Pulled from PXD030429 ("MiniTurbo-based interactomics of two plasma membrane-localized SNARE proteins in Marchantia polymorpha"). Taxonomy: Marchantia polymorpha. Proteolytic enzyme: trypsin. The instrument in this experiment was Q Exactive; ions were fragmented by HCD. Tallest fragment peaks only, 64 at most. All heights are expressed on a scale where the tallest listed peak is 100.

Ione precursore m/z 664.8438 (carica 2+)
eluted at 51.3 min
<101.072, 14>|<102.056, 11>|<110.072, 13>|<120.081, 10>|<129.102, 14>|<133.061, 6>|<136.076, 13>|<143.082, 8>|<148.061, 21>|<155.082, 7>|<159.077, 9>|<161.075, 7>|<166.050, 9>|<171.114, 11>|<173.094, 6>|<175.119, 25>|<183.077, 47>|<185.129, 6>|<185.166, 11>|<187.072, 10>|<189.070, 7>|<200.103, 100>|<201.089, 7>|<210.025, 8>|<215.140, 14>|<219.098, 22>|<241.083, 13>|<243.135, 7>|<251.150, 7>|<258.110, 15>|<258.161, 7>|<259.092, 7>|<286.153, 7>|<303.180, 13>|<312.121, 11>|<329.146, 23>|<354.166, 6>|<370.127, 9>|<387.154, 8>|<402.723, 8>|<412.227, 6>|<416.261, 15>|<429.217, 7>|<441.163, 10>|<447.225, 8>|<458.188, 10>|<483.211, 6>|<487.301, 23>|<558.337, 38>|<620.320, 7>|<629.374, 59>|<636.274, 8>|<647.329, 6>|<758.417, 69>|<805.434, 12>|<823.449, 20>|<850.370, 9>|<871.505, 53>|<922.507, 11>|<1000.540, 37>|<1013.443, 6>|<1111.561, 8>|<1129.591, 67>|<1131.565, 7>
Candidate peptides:
1. AQEELEAAALQR [0.99]
Modifications: none
Elemental formula: C55H93N17O21
Calculated monoisotopic mass: 1327.6732 Da
Share of listed intensity explained: 70%
Bond coverage: 10 of 11
Measured neutral mass: 1327.673 Da
Residues whose order the peaks leave open: A1-Q2
Fragment assignments: immonium Q (101.072), immonium E (102.056), int. AA (143.082), int. EA-CO (173.094), y1 (175.119), b2-NH3 (183.077), int. AL (185.129), b2 (200.103), int. EA (201.089), int. EL-CO (215.140), int. EE-H2O (241.083), int. EL (243.135), int. QE (258.110), int. EE (259.092), y2-NH3 (286.153), y2 (303.180), b3-NH3 (312.121), b3 (329.146), int. QEE (387.154), y3 (416.261), b4-NH3 (441.163), b4 (458.188), y4 (487.301), y5 (558.337), y11-H2O^2+ (620.320), y6 (629.374), y7 (758.417), y8 (871.505), y9 (1000.540), y10-H2O (1111.561), y10 (1129.591)